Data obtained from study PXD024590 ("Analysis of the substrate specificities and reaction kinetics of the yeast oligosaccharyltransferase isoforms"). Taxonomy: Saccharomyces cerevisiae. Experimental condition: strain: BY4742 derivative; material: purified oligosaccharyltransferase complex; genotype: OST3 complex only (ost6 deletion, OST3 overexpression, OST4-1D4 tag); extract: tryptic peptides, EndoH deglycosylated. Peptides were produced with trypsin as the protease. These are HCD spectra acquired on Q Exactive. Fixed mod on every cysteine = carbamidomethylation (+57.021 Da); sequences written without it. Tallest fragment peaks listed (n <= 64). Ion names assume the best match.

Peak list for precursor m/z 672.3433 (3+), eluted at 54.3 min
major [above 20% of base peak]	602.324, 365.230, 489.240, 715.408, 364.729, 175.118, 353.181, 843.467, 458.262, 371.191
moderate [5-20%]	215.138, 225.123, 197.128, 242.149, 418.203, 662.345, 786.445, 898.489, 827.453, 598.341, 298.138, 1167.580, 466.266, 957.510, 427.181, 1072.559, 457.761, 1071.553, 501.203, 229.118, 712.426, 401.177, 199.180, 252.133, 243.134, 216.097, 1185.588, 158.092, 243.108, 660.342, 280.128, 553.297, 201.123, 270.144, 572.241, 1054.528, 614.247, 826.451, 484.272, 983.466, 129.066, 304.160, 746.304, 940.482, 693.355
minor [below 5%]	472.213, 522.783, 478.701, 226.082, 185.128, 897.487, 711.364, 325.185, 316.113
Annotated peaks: y1 at 175.118; y3 at 418.203; y4 at 489.240; y5 at 602.324; y6 at 715.408; y7 at 786.445; y8 at 843.467; y9 at 957.510; y10 at 1071.553; b2 at 243.134; b3 at 371.191; b4 at 484.272; y1-NH3 at 158.092; y3-NH3 at 401.177; y4-NH3 at 472.213; y9-NH3 at 940.482; y10-NH3 at 1054.528; b2-H2O at 225.123; b3-H2O at 353.181; b4-H2O at 466.266; b5-H2O at 553.297; b7-H2O at 711.364; a2 at 215.138; internal-GA at 129.066; internal-AI at 185.128; internal-LS at 201.123; internal-SQ at 216.097; internal-LQ at 242.149; internal-QN at 243.108; y10 M+1 at 1072.559
Call: ELQLSSASQNNGAIIAQDR
Probability: 0.99
Mods: none; Chemical formula: C82H139N27O32; Calculated mass: 2014.0079 Da; Mass error: +0.1 ppm; Matched intensity: 59%; Bond coverage: 12 of 18; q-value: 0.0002; From protein: Endoplasmic reticulum transmembrane protein 3 (YET3, Q07451); Residues: 75-93; Species: Saccharomyces cerevisiae; Order taken from the database: E1-L2, S5-Q9, Q17-D18